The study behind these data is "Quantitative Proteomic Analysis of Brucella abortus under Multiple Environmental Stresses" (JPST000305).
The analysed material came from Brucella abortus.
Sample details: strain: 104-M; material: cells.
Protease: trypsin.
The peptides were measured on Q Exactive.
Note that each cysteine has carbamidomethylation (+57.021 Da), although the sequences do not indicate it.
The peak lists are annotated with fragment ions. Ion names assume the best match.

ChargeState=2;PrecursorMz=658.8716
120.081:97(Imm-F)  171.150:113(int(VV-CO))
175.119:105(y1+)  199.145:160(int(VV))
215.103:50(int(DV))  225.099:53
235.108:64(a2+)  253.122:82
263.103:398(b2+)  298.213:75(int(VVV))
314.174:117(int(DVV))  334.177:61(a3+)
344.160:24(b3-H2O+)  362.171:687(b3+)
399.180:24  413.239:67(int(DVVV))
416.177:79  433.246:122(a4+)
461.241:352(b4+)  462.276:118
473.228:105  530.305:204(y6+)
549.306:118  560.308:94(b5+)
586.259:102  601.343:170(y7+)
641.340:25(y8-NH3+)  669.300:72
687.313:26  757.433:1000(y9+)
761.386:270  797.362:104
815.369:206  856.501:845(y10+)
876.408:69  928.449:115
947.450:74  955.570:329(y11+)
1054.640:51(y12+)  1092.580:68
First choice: FDVVVVGAGGAGLR - near certain, 99%
PTMs: none
Chemical formula: C59H97N17O17
Error: +2.9 ppm
Explained intensity: 76%
Bond coverage: 7 of 13
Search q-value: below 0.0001
Protein match: Succinate dehydrogenase flavoprotein subunit (sdhA, Q57AZ4)
Order taken from the database: F1-D2, V6-G7, G9-L13
Another precursor seems to contribute: DHYGITQIVADPDSPAFK [z=3] - y5+ 549.31, b5+ 586.26, b6+ 687.31, y7+ 761.39, b7+ 815.37, y8+ 876.41, b8+ 928.45, y9+ 947.45